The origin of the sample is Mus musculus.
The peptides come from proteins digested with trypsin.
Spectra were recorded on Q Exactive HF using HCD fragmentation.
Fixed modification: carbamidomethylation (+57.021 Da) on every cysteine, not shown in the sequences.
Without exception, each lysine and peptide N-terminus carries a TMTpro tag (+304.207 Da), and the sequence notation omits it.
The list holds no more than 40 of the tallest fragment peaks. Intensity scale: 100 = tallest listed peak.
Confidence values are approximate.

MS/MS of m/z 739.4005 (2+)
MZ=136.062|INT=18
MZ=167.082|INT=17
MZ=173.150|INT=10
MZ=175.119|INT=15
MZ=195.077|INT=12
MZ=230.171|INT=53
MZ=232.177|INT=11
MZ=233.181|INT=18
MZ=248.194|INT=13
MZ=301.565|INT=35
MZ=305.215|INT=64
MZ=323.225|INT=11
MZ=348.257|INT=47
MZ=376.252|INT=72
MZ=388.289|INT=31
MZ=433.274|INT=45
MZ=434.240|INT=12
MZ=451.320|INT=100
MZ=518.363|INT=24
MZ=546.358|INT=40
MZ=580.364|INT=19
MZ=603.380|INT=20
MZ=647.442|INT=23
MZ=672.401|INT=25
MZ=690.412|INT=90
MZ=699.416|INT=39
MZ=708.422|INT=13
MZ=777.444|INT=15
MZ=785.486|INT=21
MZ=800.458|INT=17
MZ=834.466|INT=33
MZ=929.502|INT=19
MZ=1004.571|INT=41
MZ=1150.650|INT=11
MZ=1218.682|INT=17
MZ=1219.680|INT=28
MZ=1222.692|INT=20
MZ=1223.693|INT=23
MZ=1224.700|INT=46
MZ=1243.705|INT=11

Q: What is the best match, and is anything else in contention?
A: AGLGS(ph)QEK, 99%

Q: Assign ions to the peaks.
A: {"tag ion": 305.215, "a(1)": 348.257, "b(1)": 376.252, "b(2)": 433.274, "y(1)": 451.320, "a(3)": 518.363, "b(3)": 546.358, "y(2)": 580.364, "b(4)": 603.380, "b(5)-H3PO4": 672.401, "parent-H3PO4++": 690.412, "y(3)": 708.422, "y(4)-H3PO4": 777.444, "b(6)-H3PO4": 800.458, "y(5)-H3PO4": 834.466, "b(7)-H3PO4": 929.502, "y(7)-H3PO4": 1004.571}

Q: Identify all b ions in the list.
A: b1, b2, b3 and b4.

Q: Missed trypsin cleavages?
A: No missed cleavages.

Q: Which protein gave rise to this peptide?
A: SH3 and multiple ankyrin repeat domains protein 1 (Shank1, D3YZU1), residues 1430 to 1437.

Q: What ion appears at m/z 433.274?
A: It is b(2) at m/z 433.274: the first 2 residues (AG), charge 1+.